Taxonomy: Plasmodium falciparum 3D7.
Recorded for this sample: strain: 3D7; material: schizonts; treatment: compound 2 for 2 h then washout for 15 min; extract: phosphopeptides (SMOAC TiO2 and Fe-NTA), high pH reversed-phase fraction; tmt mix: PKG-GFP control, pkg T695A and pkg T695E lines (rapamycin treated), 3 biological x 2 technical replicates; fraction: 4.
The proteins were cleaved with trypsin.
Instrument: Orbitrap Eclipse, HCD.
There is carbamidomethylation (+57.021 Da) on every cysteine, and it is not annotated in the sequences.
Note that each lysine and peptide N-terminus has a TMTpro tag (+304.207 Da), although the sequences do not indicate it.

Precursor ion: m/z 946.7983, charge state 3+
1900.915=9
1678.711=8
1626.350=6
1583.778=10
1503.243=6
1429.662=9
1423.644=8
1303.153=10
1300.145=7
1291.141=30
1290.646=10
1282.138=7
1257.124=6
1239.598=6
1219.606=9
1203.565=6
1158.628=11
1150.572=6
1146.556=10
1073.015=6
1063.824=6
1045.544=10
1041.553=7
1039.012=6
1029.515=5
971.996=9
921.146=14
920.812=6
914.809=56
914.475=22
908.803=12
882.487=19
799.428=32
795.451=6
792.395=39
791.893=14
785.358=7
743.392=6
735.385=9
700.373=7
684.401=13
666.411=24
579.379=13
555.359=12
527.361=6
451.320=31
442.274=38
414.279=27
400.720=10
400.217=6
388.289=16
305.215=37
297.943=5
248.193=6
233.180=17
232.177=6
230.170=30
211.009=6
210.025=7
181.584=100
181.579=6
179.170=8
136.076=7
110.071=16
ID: HLEDLERSNS[Phospho]DIYSESQK
Confidence: 0.50
Could also be: HLEDLERS[Phospho]NSDIYSESQK - 0.50
These differ only in where the modification sits.
Source protein: Glideosome-associated protein 45 (GAP45, Q8I5I8)
Protein's organism: Plasmodium falciparum
Measured neutral mass: 2837.373 Da
What each peak is, assuming the first: 451.320 is y1; 579.379 is y2; 666.411 is y3; 795.451 is y4; 882.487 is y5; 1045.544 is y6; 1158.628 is y7; 442.274 is b1; 555.359 is b2; 684.401 is b3; 799.428 is b4; 400.217 is b4++; 1041.553 is b6; 1423.644 is y9-NH3; 791.893 is b11-H3PO4++; 414.279 is a1; 527.361 is a2; 110.071 is imm H; 136.076 is imm Y; 305.215 is cleaved tag